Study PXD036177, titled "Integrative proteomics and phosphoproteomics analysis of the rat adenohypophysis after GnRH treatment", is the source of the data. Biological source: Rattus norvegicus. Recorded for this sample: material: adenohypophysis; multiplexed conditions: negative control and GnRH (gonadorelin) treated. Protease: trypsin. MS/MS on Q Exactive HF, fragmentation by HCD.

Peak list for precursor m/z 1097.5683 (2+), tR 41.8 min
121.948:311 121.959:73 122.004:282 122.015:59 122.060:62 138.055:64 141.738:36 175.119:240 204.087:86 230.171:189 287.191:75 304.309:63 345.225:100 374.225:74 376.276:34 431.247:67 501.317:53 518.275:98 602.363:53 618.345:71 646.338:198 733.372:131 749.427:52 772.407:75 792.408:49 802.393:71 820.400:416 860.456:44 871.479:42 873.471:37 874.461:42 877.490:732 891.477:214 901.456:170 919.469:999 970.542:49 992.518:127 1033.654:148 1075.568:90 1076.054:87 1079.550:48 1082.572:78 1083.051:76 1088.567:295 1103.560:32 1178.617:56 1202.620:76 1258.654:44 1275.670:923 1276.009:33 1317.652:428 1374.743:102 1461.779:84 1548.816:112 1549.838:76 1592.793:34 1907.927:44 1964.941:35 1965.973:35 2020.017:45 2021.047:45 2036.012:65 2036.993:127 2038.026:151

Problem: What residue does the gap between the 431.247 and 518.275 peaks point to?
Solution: The step is 87.028; serine (S) has residue mass 87.032 and matches it.

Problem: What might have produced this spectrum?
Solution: (+229.16)-GSGSQSSVPSVDQFTGVGIR
Estimated confidence: almost certain

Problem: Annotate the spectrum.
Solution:
| m/z | ion |
|---|---|
| 175.119 | y1 |
| 230.171 | tag ion |
| 287.191 | b1 |
| 345.225 | y3 |
| 374.225 | b2 |
| 431.247 | b3 |
| 501.317 | y5 |
| 518.275 | b4 |
| 602.363 | y6 |
| 618.345 | a5 |
| 646.338 | b5 |
| 733.372 | b6 |
| 749.427 | y7 |
| 792.408 | a7 |
| 802.393 | b7-H2O |
| 820.400 | b7 |
| 860.456 | y8-NH3 |
| 877.490 | y8 |
| 891.477 | a8 |
| 901.456 | b8-H2O |
| 919.469 | b8 |
| 992.518 | y9 |
| 1075.568 | a10 |
| 1088.567 | p-H2O++ |
| 1103.560 | b10 |
| 1178.617 | y11 |
| 1202.620 | b11 |
| 1258.654 | y12-NH3 |
| 1275.670 | y12 |
| 1317.652 | b12 |
| 1374.743 | y13 |
| 1461.779 | y14 |
| 1548.816 | y15 |
| 1592.793 | b14 |
| 1907.927 | y19 |
| 2020.017 | b19 |

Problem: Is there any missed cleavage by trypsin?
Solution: No, none.

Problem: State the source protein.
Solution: Structural maintenance of chromosomes protein 3 (Smc3, P97690), residues 1080 to 1099.

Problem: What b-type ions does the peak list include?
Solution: b1, b2, b3, b4, b5, b6, b7, b8, b10, b11, b12, b14 and b19.

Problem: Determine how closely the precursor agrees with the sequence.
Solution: Referenced to the computed m/z of 1097.5687, the error is -0.4 ppm.